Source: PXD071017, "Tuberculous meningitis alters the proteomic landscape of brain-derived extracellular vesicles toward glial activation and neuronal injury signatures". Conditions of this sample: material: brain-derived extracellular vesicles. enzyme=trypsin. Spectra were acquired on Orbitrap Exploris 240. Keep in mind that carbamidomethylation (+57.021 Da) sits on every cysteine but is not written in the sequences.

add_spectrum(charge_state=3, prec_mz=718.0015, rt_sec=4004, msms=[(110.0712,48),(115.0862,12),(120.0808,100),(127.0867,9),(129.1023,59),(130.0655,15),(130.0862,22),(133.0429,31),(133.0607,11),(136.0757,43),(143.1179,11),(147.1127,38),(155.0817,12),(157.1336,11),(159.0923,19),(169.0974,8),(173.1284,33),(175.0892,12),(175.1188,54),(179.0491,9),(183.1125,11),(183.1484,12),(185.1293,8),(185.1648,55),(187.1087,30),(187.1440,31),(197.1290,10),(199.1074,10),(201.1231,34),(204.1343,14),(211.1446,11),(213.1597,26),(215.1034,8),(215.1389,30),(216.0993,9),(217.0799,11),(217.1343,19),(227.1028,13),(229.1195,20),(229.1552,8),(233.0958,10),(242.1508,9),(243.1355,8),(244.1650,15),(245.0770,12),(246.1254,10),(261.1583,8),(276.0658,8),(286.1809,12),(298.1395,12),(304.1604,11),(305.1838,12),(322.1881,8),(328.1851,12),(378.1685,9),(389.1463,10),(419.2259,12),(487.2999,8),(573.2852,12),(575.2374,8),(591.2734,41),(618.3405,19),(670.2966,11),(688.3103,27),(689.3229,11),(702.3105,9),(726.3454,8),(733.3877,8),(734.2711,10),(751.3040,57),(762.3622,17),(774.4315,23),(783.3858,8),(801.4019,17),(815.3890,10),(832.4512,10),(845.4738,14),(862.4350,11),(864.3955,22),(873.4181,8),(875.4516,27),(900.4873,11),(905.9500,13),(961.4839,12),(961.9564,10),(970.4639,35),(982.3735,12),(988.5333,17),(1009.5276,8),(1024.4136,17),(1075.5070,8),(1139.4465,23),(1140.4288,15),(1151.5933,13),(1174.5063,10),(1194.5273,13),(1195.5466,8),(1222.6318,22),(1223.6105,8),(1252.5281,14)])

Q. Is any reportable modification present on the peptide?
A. No, none to report.

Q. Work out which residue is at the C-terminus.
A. Lysine, symbol K.

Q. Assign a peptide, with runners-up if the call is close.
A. ISSEGVDIVLDCLCGDNTGK - 99%

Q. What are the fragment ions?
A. y1-H2O 129.1023 | y7 751.3040 | y6 591.2734 | y1 147.1127 | b2 201.1231 | a2 173.1284 | immonium C(cam) 133.0429 | y2-NH3 187.1087 | b7 688.3103 | y10 1139.4465 | y8 864.3955 | y1-NH3 130.0862 | b8 801.4019 | y9 1024.4136 | y2 204.1343 | y11 1252.5281 | y3 305.1838 | b6 573.2852 | internal VDI 328.1851 | y4 419.2259 | b7-H2O 670.2966 | b2-H2O 183.1125 | internal LDC 389.1463 | y7-NH3 734.2711 | b8-H2O 783.3858
Likely interfering peptide: TLAYIITELDER, 2+, precursor 718.88. Ions: y1 175.1188 | b2 215.1389 | y2 304.1604 | y6 762.3622 | y7 875.4516 | y8 988.5333 | y9 1151.5933 | y10 1222.6318